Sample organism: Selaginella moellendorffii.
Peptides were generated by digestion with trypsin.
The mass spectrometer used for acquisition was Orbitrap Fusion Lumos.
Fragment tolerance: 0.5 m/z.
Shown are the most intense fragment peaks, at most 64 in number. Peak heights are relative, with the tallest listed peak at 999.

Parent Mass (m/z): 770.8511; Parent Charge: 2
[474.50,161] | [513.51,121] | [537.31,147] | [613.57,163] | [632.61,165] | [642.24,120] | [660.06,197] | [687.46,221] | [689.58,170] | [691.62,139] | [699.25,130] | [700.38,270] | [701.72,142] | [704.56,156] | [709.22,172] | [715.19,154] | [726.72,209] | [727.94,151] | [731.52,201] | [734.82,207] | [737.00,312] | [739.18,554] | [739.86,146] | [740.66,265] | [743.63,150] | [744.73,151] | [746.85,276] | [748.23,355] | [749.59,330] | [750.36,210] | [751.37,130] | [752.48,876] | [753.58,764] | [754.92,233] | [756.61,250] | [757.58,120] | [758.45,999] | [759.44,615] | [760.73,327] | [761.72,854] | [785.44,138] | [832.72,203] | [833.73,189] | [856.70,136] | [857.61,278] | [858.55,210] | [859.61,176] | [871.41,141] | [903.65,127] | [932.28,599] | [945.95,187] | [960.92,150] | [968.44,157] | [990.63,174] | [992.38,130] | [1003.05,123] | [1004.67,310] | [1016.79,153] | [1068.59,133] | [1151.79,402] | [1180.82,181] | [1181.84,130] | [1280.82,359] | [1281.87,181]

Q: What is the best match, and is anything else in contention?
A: LM(+15.99)EFGDQTEIGER
ID confidence: firm

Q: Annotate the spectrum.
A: 474.50 = y4+, 704.56 = y6+ +TE, 832.72 = y7+ +Q, 1004.67 = y9+ +GD, 1151.79 = y10+ +F, 1280.82 = y11+ +E, 537.31 = b4+, 1180.82 = b10+, 761.72 = precursor-H2O++, 1181.84 = b10+ iso1, 1281.87 = y11+ iso1